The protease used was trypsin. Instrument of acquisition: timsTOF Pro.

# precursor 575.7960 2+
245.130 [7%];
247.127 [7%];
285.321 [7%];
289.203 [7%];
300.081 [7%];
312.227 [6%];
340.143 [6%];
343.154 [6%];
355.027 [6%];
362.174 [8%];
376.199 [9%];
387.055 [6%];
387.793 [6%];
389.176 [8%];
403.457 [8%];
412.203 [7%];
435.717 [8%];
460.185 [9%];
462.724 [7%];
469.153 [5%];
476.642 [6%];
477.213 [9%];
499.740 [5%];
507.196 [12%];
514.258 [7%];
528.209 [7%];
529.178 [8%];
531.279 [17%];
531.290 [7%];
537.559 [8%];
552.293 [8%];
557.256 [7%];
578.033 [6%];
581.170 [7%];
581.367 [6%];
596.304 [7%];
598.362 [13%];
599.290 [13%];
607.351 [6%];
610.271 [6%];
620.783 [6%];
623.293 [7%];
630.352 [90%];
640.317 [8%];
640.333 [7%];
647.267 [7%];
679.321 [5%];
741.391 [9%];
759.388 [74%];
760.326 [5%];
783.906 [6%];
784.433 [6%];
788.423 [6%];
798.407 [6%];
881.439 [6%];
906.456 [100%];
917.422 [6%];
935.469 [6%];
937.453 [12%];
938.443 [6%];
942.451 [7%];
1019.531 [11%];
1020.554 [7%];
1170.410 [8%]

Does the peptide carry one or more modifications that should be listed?
No.

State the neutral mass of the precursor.
Computed: 1149.577 Da. Method: (m/z − 1.00728) × 2.

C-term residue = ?
Arginine (R).

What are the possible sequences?
* MLFEVQDLR: 99%

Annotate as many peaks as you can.
y7 (906.456), y5 (630.352), y6 (759.388), y8 (1019.531), y6-H2O (741.391), b2 (245.130), y4-NH3 (514.258), y4 (531.290)

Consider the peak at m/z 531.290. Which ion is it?
m/z 531.290 is due to y4, that is, the last 4 residues (QDLR), charge 1+.

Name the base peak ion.
m/z 906.456 is y7: the last 7 residues (FEVQDLR), charge 1+.

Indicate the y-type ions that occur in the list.
y4, y5, y6, y7 and y8.

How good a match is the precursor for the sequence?
That is an error of -6.8 ppm, since the calculated m/z is 575.7999.